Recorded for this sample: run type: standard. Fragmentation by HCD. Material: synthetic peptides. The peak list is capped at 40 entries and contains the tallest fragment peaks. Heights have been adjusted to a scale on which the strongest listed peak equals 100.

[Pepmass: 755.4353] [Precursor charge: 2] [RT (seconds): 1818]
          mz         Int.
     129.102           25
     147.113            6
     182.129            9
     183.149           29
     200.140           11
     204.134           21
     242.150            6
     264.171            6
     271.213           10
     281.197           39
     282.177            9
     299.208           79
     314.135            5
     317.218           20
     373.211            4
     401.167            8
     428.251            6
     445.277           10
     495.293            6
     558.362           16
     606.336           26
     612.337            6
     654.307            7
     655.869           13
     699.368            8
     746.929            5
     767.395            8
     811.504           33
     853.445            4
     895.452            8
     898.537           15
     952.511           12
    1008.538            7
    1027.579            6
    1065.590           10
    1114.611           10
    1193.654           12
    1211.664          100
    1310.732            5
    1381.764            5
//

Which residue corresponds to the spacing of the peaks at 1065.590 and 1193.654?
For a gap of 128.064, the match is glutamine (Q), with residue mass 128.059.

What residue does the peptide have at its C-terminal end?
K (lysine).

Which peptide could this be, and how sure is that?
KAVPSESPGVLQLGK
Assignment confidence: secure
Could also be: none

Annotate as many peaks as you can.
147.113 → y1
204.134 → y2
317.218 → y3
445.277 → y4
558.362 → y5
811.504 → y8
898.537 → y9
1027.579 → y10
1114.611 → y11
1211.664 → y12
606.336 → y12++
1310.732 → y13
655.869 → y13++
1381.764 → y14
200.140 → b2
299.208 → b3
612.337 → b6
699.368 → b7
853.445 → b9
952.511 → b10
1065.590 → b11
1193.654 → b12
129.102 → y1-H2O
428.251 → y4-NH3
182.129 → b2-H2O
281.197 → b3-H2O
271.213 → a3
746.929 → precursor-NH3++
242.150 → internal-LQ
314.135 → internal-PSE
401.167 → internal-PSES
495.293 → internal-PGVLQ